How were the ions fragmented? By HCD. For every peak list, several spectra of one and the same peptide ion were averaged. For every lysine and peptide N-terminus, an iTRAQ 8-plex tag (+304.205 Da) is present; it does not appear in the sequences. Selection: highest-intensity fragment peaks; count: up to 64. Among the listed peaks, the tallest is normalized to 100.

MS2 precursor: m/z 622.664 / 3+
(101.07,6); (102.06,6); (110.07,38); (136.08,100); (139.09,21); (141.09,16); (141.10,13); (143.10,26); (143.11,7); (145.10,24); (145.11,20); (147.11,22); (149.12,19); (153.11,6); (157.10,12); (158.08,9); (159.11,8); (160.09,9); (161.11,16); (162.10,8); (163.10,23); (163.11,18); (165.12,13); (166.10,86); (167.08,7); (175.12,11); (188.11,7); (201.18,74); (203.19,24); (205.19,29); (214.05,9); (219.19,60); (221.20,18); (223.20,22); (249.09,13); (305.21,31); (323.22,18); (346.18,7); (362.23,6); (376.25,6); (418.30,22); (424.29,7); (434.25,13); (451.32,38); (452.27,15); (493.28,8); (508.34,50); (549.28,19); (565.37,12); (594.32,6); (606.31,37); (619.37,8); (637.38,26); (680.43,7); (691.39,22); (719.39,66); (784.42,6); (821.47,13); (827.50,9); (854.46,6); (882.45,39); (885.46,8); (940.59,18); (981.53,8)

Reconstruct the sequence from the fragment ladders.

With m/z 622.664 and charge 3+, the precursor has a neutral mass of 1864.970 Da.

Reading the y ions from the C-terminus, with water plus a proton (19.018) as the start:
y1 451.32: +432.30 = K(+304.21)
y2 508.34: +57.02 = G
y3 637.38: +129.04 = E
y4 784.42: +147.04 = M(+15.99)
y5 885.46: +101.04 = T
End of the y ladder to MH+: 980.52 = a gap, not read here

b ions read from the N-terminal end; the starting point is a proton (1.007):
b1 434.25: +433.24 = E with the terminal +304.21
b2 549.28: +115.03 = D
b3 606.31: +57.03 = G
b4 719.39: +113.08 = L/I
b5 882.45: +163.06 = Y
b6 981.53: +99.08 = V

The matched peptide reads EDGIYVTM(ox)EGK and has a calculated mass of 1864.970 Da. Caveat: nothing in these steps tells L from I.

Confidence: 0.99
Peak labels: 102.06 is E immonium, 136.08 is Y immonium, 305.21 is intact tag, 434.25 is b1, 451.32 is y1, 508.34 is y2, 549.28 is b2, 606.31 is b3, 619.37 is y3-18, 637.38 is y3, 691.39 is a4, 719.39 is b4, 784.42 is y4, 821.47 is y5-64, 854.46 is a5, 882.45 is b5, 885.46 is y5, 981.53 is b6